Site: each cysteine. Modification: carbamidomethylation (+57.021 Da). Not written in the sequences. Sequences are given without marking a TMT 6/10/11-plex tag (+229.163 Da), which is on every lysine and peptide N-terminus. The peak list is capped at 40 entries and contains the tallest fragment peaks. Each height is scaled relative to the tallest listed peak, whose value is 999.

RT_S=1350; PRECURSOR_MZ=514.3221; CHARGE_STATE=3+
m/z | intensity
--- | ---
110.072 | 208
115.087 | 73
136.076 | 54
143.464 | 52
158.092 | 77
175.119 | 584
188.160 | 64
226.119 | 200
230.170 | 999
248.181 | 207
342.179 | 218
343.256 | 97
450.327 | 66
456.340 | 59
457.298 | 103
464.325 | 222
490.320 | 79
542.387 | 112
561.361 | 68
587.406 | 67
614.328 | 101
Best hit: INIKPQVDR (98%)
Calculated monoisotopic mass: 1539.9503 Da
Error: -3.7 ppm
Intensity explained: 62%
Bond coverage: 4 of 8
Protein: adenosylhomocysteinase (ahcy, Q803T5)
Organism: Danio rerio
Order taken from the database: I3-K4, P5-D8
Explained peaks: 175.12 y1 | 614.33 y5 | 343.26 b1 | 457.30 b2 | 464.33 b4²⁺ | 158.09 y1-NH3 | 542.39 a3 | 230.17 whole tag

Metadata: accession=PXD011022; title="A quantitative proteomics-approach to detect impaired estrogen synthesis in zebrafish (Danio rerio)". The biological material was derived from Danio rerio. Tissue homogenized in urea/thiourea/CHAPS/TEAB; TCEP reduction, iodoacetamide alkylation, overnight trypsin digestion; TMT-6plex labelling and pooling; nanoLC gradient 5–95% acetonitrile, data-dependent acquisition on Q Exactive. Experimental condition: material: liver; time: 21 days exposure. For digestion, trypsin was used. Spectrometer: Q Exactive.